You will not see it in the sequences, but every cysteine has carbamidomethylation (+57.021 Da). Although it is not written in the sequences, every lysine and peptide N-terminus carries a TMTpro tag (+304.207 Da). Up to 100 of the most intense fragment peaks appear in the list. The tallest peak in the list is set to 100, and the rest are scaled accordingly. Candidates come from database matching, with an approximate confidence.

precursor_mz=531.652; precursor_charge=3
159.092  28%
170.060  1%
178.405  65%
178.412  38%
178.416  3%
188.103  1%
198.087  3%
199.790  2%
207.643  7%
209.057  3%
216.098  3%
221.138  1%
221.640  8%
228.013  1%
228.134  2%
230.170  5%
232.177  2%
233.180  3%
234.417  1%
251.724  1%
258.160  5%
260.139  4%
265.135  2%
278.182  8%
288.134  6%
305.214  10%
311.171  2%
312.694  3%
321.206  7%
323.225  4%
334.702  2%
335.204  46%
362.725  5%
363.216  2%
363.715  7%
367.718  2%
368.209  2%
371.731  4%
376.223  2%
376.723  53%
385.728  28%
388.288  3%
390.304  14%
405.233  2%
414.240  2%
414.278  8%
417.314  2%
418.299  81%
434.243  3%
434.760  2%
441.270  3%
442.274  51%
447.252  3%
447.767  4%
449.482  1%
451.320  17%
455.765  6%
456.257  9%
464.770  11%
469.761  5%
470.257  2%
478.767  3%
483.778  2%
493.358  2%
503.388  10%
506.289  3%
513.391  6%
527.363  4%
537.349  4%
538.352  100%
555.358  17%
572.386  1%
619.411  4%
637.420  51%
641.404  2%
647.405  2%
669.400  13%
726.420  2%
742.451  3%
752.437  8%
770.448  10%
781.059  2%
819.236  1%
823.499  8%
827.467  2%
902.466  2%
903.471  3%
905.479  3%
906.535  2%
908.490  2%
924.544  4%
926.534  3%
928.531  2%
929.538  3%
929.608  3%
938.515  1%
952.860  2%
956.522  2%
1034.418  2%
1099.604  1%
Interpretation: HINTWVSK (prob. 0.99)
Formula: C61[13C]14H119N15[15N]4O18 | Bond coverage: 7 of 7 | Taxon: Homo sapiens | Neutral mass: 1591.934 Da | Order not fixed by the main ion series: none
Peak annotations: 159.092 -> immonium W; 188.103 -> NT-CO internal; 198.087 -> NT-H2O internal; 216.098 -> NT internal; 221.640 -> b(1)++; 228.134 -> IN internal; 260.139 -> TW-CO internal; 278.182 -> b(2)++; 288.134 -> TW internal; 305.214 -> tag ion; 335.204 -> b(3)++; 376.723 -> b(4)-H2O++; 385.728 -> b(4)++; 414.278 -> a(1); 442.274 -> b(1); 451.320 -> y(1); 469.761 -> b(5)-H2O++; 470.257 -> b(5)-NH3++; 478.767 -> b(5)++; 527.363 -> a(2); 537.349 -> b(2)-H2O; 538.352 -> y(2); 555.358 -> b(2); 619.411 -> y(3)-H2O; 637.420 -> y(3); 641.404 -> a(3); 669.400 -> b(3); 742.451 -> a(4); 752.437 -> b(4)-H2O; 770.448 -> b(4); 823.499 -> y(4); 906.535 -> y(5)-H2O; 924.544 -> y(5); 928.531 -> a(5); 938.515 -> b(5)-H2O; 956.522 -> b(5)

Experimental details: Sample source (organism): Homo sapiens. Recorded for this sample: strain: HCT116; material: cell lysate; extract: soluble fraction after 48-58 °C heat gradient; multiplexed treatments: water control, O-acetyl-ADP-ribose, ADP-ribose, nicotinamide, NAD, AMP (1 mM each). Proteins were subjected to digestion with trypsin. Acquisition details: instrument Orbitrap Fusion Lumos, fragmentation HCD.